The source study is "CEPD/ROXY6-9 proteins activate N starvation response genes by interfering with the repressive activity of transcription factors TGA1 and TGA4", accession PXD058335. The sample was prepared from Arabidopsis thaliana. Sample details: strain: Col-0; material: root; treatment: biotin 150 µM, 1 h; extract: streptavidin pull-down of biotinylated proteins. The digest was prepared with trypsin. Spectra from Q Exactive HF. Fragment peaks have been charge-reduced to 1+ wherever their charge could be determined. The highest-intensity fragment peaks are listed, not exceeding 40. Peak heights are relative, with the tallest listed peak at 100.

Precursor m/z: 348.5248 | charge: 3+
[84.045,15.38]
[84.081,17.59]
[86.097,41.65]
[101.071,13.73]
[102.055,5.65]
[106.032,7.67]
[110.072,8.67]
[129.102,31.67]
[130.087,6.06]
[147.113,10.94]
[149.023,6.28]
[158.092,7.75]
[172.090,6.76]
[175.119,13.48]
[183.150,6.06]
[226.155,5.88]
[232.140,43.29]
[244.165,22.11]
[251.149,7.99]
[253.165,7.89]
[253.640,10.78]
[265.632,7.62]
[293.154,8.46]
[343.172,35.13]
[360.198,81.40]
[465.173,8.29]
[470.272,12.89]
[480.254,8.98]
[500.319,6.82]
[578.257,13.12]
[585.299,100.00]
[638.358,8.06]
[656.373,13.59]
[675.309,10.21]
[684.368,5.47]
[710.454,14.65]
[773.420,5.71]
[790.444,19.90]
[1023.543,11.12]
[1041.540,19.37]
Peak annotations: 175.119 y1 | 232.140 y2 | 360.198 y3 | 470.272 b4 | 585.299 b5 | 293.154 b5++ | 684.368 b6 | 158.092 y1-NH3 | 343.172 y3-NH3 | 172.090 y3-NH3++ | 253.165 b2-NH3 | 656.373 a6 | 84.045 immonium E-H2O | 86.097 immonium L/I | 101.071 immonium Q | 102.055 immonium E
Potential peptides: {"LRAEDVQGR": "99%"}
Elemental formula: C42H74N16O15; Calculated mass: 1042.5520 Da; Cleavages seen: 5 of 8; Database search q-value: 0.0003